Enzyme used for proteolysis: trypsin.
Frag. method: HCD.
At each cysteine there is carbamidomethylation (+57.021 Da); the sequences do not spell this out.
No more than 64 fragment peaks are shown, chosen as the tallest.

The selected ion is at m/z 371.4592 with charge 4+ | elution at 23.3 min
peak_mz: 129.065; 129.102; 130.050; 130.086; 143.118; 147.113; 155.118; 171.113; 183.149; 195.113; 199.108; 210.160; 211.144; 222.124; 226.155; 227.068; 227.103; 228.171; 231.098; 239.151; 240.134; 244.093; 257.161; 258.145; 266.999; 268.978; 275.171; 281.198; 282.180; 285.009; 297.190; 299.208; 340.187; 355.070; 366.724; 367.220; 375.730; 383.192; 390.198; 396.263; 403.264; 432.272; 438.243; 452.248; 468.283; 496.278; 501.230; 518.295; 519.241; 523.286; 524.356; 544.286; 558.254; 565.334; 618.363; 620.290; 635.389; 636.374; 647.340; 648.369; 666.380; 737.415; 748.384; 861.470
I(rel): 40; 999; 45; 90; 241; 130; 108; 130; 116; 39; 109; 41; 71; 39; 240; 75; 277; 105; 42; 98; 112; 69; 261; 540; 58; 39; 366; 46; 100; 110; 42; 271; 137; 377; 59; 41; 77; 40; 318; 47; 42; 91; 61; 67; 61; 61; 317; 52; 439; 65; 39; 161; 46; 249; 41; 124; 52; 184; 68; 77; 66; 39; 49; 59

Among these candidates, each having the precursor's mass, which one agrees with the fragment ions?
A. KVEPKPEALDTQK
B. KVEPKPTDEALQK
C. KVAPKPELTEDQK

C fits best.

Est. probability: 99%
Matched peaks: 147.11 is y1+, 275.17 is y2+, 390.20 is y3+, 519.24 is y4+, 620.29 is y5+, 544.29 is y9++, 452.25 is y12+++, 228.17 is b2+, 299.21 is b3+, 396.26 is b4+, 524.36 is b5+, 375.73 is b7++, 432.27 is b8++, 129.10 is y1-H2O+, 130.09 is y1-NH3+, 257.16 is y2-H2O+, 258.15 is y2-NH3+, 501.23 is y4-H2O+, 210.16 is b2-H2O+, 211.14 is b2-NH3+, 281.20 is b3-H2O+, 282.18 is b3-NH3+, 366.72 is b7-H2O++, 367.22 is b7-NH3++, 143.12 is internal VA-CO, 171.11 is internal VA, 199.11 is internal PE-CO, 226.16 is internal PK, 227.10 is internal PE, 231.10 is internal TE, 244.09 is internal DQ, 297.19 is internal APK, 340.19 is internal PEL, 468.28 is internal KPEL, 565.33 is internal PKPEL, 666.38 is internal PKPELT